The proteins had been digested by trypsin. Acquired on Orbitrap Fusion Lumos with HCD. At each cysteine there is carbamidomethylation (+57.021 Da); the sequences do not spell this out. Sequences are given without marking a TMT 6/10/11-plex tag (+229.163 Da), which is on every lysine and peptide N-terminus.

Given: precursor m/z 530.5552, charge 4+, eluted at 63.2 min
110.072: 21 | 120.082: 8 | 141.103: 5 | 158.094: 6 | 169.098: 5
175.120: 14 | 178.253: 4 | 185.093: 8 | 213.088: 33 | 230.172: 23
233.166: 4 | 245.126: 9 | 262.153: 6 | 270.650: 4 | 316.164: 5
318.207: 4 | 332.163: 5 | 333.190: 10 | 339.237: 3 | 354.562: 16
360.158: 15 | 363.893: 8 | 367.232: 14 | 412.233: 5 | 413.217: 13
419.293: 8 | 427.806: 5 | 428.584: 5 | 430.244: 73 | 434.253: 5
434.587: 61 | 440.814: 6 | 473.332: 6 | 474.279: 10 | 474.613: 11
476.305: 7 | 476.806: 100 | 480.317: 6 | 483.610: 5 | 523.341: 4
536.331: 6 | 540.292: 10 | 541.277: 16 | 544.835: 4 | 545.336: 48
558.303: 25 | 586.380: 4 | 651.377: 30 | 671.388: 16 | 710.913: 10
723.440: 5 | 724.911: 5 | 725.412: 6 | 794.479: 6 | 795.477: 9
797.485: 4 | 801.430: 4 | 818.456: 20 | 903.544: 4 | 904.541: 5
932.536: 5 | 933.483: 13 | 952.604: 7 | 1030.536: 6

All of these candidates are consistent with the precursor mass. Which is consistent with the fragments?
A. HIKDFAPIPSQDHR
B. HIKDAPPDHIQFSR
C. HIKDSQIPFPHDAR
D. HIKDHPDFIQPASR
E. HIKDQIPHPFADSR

Which one? D, HIKDHPDFIQPASR.

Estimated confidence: confident, 99%
Labelled peaks:
H immonium: 110.072
F immonium: 120.082
internal PA-28: 141.103
y1-17: 158.094
internal PA: 169.098
y1: 175.120
internal PD-28: 185.093
internal PD: 213.088
intact tag: 230.172
y2-17: 245.126
y2: 262.153
y5-18^2: 270.650
y3-17: 316.164
b4^3: 318.207
y3: 333.190
a1: 339.237
internal PDF: 360.158
b5^3: 363.893
b1: 367.232
y4-18: 412.233
y4-17: 413.217
b3^2: 419.293
y4: 430.244
b7^3: 434.587
b4^2: 476.806
b2: 480.317
b8^3: 483.610
b5-18^2: 536.331
y5-18: 540.292
y5-17: 541.277
b5^2: 545.336
y5: 558.303
internal IKD: 586.380
b7^2: 651.377
y6: 671.388
internal IKDH: 723.440
b8^2: 724.911
b8^2 iso1: 725.412
y7-17: 801.430
y7: 818.456
y8: 933.483
b4: 952.604
y9: 1030.536